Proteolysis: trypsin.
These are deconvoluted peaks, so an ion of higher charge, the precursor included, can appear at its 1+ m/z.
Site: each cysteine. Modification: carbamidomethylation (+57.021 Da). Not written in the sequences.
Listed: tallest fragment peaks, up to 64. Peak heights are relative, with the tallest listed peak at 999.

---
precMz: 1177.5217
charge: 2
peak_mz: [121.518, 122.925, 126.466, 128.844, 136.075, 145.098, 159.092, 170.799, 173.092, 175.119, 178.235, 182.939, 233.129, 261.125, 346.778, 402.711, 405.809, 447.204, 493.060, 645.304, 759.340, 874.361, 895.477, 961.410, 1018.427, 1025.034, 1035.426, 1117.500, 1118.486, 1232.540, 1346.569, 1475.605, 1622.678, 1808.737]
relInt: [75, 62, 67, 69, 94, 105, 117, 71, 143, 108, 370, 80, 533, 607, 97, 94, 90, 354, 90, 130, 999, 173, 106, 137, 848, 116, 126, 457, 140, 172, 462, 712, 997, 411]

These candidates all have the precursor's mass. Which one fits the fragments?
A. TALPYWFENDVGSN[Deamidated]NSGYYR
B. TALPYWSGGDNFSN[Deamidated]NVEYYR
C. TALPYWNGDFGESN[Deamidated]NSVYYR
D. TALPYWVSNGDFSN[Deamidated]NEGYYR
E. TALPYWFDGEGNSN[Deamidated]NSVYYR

A.

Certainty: 90%
Next best: TALPYWFENDVGSNN[Deamidated]SGYYR (confidence 5%)
Peaks accounted for for the leading candidate:
imm(Y)	136.075
a2	145.098
imm(W)	159.092
b2	173.092
y1	175.119
int PY-28	233.129
int PY	261.125
int PYW	447.204
y5	645.304
y6	759.340
y7	874.361
y8	961.410
y9	1018.427
y10	1117.500
y19-17^2+	1118.486
y11	1232.540
y12	1346.569
y13	1475.605
y14	1622.678
y15	1808.737